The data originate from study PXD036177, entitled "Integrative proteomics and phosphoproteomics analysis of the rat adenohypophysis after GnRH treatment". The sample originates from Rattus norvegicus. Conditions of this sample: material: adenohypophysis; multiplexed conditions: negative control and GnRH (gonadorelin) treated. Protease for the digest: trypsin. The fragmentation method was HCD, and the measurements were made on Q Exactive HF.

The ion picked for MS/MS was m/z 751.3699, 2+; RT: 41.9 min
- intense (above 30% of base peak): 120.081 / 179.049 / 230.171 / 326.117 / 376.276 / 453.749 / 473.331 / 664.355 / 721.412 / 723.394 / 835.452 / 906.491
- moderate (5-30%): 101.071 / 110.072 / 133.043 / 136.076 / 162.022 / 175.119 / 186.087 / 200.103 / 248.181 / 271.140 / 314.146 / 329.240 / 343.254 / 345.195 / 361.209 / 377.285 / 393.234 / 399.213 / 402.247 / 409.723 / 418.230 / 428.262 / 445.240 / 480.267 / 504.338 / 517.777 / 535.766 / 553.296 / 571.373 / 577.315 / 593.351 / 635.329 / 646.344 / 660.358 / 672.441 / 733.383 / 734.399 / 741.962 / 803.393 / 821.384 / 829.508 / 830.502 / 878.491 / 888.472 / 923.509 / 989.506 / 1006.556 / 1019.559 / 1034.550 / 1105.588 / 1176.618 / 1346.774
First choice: (tmt)-YSIQNAQAAFC(cam) [0.99]
Mods: a TMT 6/10/11-plex tag on the N-terminus and carbamidomethylation on C11
Elemental formula: C63[13C]4H101N16[15N]O20S
Monoisotopic mass: 1500.7234 Da
Matched intensity: 52%
Bond coverage: 10 of 10
Organism: Rattus norvegicus
Neutral mass: 1500.725 Da
Order not fixed by the main ion series: none
Peaks accounted for: 179.049 y1 +C(cam) | 326.117 y2 +F | 393.234 b1 +(tmt)-Y | 480.267 b2 +S | 593.351 b3 +I | 721.412 b4 +Q | 835.452 b5 +N | 906.491 b6 +A | 1034.550 b7 +Q | 1105.588 b8 +A | 1176.618 b9 +A | 888.472 b6-H2O | 878.491 a6 | 1006.556 a7 | 186.087 int(NA) | 200.103 int(AQ) | 271.140 int(AQA) | 314.146 int(QNA) | 101.071 imm(Q) | 120.081 imm(F) | 133.043 imm(C(cam)) | 136.076 imm(Y) | 230.171 cleaved tag